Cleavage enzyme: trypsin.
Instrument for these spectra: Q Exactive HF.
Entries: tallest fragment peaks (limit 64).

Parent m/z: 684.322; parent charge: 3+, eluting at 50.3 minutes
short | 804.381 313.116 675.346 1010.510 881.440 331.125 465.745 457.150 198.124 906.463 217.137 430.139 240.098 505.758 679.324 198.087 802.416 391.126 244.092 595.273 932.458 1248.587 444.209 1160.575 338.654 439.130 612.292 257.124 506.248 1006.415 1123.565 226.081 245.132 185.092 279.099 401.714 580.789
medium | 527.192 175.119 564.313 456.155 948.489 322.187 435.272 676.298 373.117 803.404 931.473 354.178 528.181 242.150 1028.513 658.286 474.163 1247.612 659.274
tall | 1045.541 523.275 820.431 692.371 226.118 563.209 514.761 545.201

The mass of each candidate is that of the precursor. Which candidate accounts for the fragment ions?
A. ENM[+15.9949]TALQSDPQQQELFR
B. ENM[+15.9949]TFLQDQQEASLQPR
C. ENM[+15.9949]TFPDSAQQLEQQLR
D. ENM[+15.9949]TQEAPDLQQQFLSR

A, sequence ENM[+15.9949]TALQSDPQQQELFR.

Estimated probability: 99%
Peak identities: 1045.541 = y8, 523.275 = y8 2+, 820.431 = y6, 692.371 = y5, 226.118 = int(PQ), 563.209 = b5, 514.761 = y8-NH3 2+, 545.201 = b5-H2O, 175.119 = y1, 564.313 = y4, 948.489 = y7, 322.187 = y2, 435.272 = y3, 676.298 = b6, 373.117 = b3-H2O, 803.404 = y6-NH3, 354.178 = int(PQQ), 242.150 = int(LQ), 1028.513 = y8-NH3, 658.286 = b6-H2O, 474.163 = b4-H2O, 1247.612 = y10, 659.274 = b6-NH3, 313.116 = int(QSD-H2O), 675.346 = y5-NH3, 331.125 = int(QSD), 465.745 = y7-H2O 2+, 198.124 = int(PQ-CO), 679.324 = y11-H2O 2+, 802.416 = y6-H2O, 391.126 = b3, 244.092 = b2, 444.209 = int(LQSD), 1160.575 = y9, 257.124 = int(QQ), 1006.415 = b9, 226.081 = b2-H2O, 401.714 = y6-H2O 2+, 580.789 = y9 2+